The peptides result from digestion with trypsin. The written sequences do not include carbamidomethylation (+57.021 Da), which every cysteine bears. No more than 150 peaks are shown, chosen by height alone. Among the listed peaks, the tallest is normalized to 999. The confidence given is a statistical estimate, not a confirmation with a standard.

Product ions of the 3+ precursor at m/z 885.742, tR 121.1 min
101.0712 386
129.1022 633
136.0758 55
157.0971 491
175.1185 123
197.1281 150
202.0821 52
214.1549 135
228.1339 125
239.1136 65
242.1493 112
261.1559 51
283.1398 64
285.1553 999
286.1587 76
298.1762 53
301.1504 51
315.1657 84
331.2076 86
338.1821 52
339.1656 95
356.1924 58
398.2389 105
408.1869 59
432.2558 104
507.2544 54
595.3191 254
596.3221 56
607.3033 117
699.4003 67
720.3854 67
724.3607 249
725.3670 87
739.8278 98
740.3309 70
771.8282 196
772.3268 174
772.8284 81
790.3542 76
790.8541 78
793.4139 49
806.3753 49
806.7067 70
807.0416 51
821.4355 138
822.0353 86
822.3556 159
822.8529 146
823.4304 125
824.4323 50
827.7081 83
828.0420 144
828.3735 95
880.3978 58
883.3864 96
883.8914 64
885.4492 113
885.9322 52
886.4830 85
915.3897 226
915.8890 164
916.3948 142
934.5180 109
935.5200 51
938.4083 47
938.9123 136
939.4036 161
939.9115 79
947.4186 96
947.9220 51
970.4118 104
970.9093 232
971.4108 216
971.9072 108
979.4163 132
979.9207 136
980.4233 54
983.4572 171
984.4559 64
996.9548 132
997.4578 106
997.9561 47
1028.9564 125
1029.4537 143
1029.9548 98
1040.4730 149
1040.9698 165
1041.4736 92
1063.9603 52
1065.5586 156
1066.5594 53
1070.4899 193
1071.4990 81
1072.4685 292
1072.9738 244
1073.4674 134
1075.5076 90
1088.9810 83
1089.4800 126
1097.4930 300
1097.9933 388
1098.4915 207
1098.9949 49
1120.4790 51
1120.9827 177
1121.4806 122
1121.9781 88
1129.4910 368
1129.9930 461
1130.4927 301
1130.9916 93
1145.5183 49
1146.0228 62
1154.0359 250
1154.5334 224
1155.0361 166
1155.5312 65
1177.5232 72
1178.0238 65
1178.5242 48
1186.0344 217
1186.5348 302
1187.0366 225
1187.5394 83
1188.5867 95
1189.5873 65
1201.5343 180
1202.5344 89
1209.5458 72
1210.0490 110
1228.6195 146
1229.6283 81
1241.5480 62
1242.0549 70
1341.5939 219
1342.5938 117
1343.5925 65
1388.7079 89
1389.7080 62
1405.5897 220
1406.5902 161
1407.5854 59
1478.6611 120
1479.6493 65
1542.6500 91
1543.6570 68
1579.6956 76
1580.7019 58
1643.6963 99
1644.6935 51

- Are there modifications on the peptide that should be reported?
  Yes, as follows: oxidation on M13.

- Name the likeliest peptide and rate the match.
  GVQLNSVQWTHGM[+15.9949]MSCVEYTGVR [0.95]

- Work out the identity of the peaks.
  101.07	Imm-Q
129.10	a2
136.08	Imm-Y
157.10	b2
175.12	y1
202.08	int. NS
214.15	int. QL-CO
228.13	int. VQ
239.11	int. TH
242.15	int. QL
283.14	int. NSV-H2O
285.16	b3
286.16	b3 isotope
301.15	int. NSV
315.17	int. LNS
331.21	y3
356.19	int. QLN
398.24	b4
432.26	y4
595.32	y5
596.32	y5 isotope
724.36	y6
725.37	y6 isotope
739.83	y13-CH4SO++
740.33	y13-CH4SO++ isotope
771.83	y13++
772.33	y13++ isotope
772.83	y13++ 2nd isotope
790.35	y14-CH4SO++
790.85	y14-CH4SO++ isotope
822.36	y14++
822.85	y14++ isotope
823.43	y7
824.43	y7 isotope
883.39	y15-CH4SO++
883.89	y15-CH4SO++ isotope
915.39	y15++
915.89	y15++ isotope
916.39	y15++ 2nd isotope
947.42	y16-CH4SO++
947.92	y16-CH4SO++ isotope
970.41	y16-H2O++
970.91	y16-NH3++
971.41	y16-NH3++ isotope
971.91	y16-NH3++ 2nd isotope
979.42	y16++
979.92	y16++ isotope
980.42	y16++ 2nd isotope
983.46	y8
984.46	y8 isotope
996.95	y17-CH4SO++
997.46	y17-CH4SO++ isotope
997.96	y17-CH4SO++ 2nd isotope
1028.96	y17++
1029.45	y17++ isotope
1029.95	y17++ 2nd isotope
1040.47	y18-CH4SO++
1040.97	y18-CH4SO++ isotope
1041.47	y18-CH4SO++ 2nd isotope
1063.96	y18-NH3++
1070.49	y9
1071.50	y9 isotope
1072.47	y18++
1072.97	y18++ isotope
1073.47	y18++ 2nd isotope
1097.49	y19-CH4SO++
1097.99	y19-CH4SO++ isotope
1098.49	y19-CH4SO++ 2nd isotope
1098.99	y19-CH4SO++ 3rd isotope
1120.48	y19-H2O++
1120.98	y19-NH3++
1121.48	y19-NH3++ isotope
1121.98	y19-NH3++ 2nd isotope
1129.49	y19++
1129.99	y19++ isotope
1130.49	y19++ 2nd isotope
1130.99	y19++ 3rd isotope
1154.04	y20-CH4SO++
1154.53	y20-CH4SO++ isotope
1155.04	y20-CH4SO++ 2nd isotope
1155.53	y20-CH4SO++ 3rd isotope
1177.52	y20-NH3++
1178.02	y20-NH3++ isotope
1178.52	y20-NH3++ 2nd isotope
1186.03	y20++
1186.53	y20++ isotope
1187.04	y20++ 2nd isotope
1187.54	y20++ 3rd isotope
1201.53	y10
1202.53	y10 isotope
1241.55	y21-NH3++
1242.05	y21-NH3++ isotope
1341.59	y12-CH4SO
1342.59	y12-CH4SO isotope
1343.59	y12-CH4SO 2nd isotope
1405.59	y12
1406.59	y12 isotope
1407.59	y12 2nd isotope
1542.65	y13
1543.66	y13 isotope
1579.70	y14-CH4SO
1580.70	y14-CH4SO isotope
1643.70	y14
1644.69	y14 isotope